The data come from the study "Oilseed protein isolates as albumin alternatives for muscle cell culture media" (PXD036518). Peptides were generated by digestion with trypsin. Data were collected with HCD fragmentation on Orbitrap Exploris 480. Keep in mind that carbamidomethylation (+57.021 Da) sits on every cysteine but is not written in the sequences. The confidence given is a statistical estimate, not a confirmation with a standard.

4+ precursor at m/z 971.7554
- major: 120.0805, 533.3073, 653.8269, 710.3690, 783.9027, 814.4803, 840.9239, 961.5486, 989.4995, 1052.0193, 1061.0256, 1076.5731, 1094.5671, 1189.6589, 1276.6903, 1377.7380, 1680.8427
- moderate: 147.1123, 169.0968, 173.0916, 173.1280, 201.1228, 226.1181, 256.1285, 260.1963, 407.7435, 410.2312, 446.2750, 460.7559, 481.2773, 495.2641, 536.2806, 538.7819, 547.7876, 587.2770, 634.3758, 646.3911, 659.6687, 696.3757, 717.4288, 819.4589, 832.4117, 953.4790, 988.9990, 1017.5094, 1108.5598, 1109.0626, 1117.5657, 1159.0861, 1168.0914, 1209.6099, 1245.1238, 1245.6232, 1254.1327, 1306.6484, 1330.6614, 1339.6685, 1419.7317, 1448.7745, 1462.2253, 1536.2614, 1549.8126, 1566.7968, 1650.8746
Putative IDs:
1. LRHNIGQTSSPDIFNPQAGSITTATSLDFPALSWLK | 0.99
PTMs: none; Theoretical neutral mass: 3882.9905 Da; Bond coverage: 27 of 35; Protein: Glycinin G3 (GY3, P11828); Residues the ladder does not order: L1-I5, G6-Q7, P11-D12, P16-Q17
Annotated peaks:
y1: 147.1123
y2: 260.1963
y3: 446.2750
y4: 533.3073
y5: 646.3911
y6: 717.4288
y7: 814.4803
y7(2+): 407.7435
y8: 961.5486
y8(2+): 481.2773
y9: 1076.5731
y10: 1189.6589
y11: 1276.6903
y12: 1377.7380
y13: 1448.7745
y14: 1549.8126
y15: 1650.8746
b5: 634.3758
b7: 819.4589
b7(2+): 410.2312
b8(2+): 460.7559
b10: 1094.5671
b10(2+): 547.7876
b12: 1306.6484
b12(2+): 653.8269
b13: 1419.7317
b13(2+): 710.3690
b14: 1566.7968
b14(2+): 783.9027
b15: 1680.8427
b15(2+): 840.9239
b17(2+): 953.4790
b18(2+): 988.9990
b18(3+): 659.6687
b19(2+): 1017.5094
b20(2+): 1061.0256
b21(2+): 1117.5657
b22(2+): 1168.0914
b24(2+): 1254.1327
b28(2+): 1462.2253
b9-18(2+): 495.2641
b15-17(2+): 832.4117
b20-18(2+): 1052.0193
b21-18(2+): 1108.5598
b21-17(2+): 1109.0626
b22-18(2+): 1159.0861
b23-18(2+): 1209.6099
b24-18(2+): 1245.1238
b24-17(2+): 1245.6232
b26-17(2+): 1339.6685
internal-PA: 169.0968
internal-TA: 173.0916
internal-SI-28: 173.1280
internal-SI: 201.1228
internal-PQ: 226.1181
internal-PDIFN: 587.2770
immonium F: 120.0805
b18(2+) isotope: 989.4995